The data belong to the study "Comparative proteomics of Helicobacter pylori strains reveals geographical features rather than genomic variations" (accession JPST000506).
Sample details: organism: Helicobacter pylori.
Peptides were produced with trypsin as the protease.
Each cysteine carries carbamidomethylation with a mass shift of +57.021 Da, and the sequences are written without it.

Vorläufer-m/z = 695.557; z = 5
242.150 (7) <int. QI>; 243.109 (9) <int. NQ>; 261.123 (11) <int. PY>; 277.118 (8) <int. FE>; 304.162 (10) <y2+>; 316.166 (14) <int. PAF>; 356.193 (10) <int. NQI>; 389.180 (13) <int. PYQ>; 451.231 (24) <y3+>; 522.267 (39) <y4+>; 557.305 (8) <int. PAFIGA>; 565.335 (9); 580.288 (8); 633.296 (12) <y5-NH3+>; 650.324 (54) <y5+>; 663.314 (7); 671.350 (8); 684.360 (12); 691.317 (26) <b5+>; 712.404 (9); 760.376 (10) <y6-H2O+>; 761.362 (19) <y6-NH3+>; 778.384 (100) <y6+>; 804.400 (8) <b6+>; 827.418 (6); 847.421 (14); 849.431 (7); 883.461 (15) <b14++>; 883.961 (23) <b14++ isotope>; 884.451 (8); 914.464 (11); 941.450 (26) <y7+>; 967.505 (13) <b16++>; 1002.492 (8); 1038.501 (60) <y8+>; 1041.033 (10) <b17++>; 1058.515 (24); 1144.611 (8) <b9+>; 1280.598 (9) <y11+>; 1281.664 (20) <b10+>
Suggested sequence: RYENQILNIHHSFLPAFIGANPYQQAFER
Probability correct: 99%
Calculated monoisotopic mass: 3472.7429 Da; Bonds covered: 15 of 28; Observed mass: 3472.749 Da; Order taken from the database: R1-Q5, L7-I9, H11-L14, P15-A16, G19-N21, E28-R29